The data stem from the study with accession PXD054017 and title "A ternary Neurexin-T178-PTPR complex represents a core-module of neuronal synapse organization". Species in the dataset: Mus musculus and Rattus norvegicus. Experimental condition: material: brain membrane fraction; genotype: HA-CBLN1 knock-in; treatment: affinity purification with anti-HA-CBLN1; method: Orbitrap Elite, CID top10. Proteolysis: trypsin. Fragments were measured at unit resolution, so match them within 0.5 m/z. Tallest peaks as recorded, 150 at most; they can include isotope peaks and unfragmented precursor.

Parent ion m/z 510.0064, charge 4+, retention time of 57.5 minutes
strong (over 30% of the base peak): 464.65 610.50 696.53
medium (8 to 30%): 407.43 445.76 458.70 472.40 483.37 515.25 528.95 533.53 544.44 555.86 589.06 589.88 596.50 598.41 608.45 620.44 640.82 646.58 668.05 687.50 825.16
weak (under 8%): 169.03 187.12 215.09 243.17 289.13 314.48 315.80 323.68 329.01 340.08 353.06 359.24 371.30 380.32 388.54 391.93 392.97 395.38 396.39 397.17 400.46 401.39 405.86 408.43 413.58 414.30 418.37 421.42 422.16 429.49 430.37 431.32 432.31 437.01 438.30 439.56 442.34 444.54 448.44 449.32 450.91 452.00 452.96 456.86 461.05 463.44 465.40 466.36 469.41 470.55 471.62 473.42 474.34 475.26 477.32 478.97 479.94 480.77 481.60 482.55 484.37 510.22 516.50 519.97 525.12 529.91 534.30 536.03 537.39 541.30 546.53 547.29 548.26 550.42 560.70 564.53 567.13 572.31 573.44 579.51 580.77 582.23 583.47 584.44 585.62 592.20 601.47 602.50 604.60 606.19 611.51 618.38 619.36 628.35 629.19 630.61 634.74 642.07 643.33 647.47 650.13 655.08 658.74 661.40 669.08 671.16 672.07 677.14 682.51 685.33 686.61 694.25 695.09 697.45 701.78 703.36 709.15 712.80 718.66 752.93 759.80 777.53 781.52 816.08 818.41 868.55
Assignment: no reliable match
Precursor neutral mass: 2035.996 Da